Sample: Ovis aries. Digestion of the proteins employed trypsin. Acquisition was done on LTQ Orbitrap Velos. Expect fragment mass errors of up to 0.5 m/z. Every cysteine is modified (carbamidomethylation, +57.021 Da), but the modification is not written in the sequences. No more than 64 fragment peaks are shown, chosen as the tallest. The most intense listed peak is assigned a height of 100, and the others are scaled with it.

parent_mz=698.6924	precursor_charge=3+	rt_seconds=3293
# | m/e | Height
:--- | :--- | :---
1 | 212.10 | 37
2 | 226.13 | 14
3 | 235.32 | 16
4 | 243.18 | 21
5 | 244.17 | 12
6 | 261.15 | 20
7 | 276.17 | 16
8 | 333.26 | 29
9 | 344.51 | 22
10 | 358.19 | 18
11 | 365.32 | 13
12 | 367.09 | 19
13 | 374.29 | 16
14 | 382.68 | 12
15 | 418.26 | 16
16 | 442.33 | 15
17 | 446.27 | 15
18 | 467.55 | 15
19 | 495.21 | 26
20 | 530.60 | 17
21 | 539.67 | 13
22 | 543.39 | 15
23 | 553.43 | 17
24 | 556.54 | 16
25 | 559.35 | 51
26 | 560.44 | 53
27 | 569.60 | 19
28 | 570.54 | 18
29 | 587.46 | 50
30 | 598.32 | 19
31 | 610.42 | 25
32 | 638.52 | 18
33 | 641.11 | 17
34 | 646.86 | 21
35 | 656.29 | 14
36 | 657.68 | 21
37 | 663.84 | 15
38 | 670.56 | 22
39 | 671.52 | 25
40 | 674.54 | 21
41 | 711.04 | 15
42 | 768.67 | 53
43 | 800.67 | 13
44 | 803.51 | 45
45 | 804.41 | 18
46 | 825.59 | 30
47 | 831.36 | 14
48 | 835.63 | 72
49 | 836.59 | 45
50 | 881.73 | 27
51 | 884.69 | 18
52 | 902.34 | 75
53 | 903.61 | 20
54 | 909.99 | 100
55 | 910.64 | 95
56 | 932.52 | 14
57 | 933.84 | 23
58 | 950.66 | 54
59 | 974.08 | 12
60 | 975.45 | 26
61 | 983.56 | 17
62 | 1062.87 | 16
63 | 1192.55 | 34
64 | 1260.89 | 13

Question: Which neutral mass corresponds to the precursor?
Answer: Result 2093.055 Da; calc: (m/z − 1.00728) × 3.

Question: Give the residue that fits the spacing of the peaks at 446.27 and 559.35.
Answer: It works out to 113.08, which fits leucine or isoleucine (L/I) (residue mass 113.08).

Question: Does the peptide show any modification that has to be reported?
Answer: Yes. To report: oxidation on M1.

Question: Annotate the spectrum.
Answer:
mz,ion
261.15,y2
374.29,y3
530.60,y4
587.46,y5
835.63,y7
950.66,y8
1192.55,y10
711.04,y12++
768.67,y13++
881.73,y15++
909.99,y16++
974.08,y17++
276.17,b2
333.26,b3
446.27,b4
559.35,b5
674.54,b6
803.51,b7
902.34,b8
243.18,y2-H2O
670.56,y6-H2O
671.52,y6-NH3
932.52,y8-H2O
418.26,y7++ or a4
804.41,b7 isotope
836.59,y7 isotope

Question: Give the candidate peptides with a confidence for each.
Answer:
1) M[+15.9949]KGLIDEVNQDFTGRINK (prob. 99%)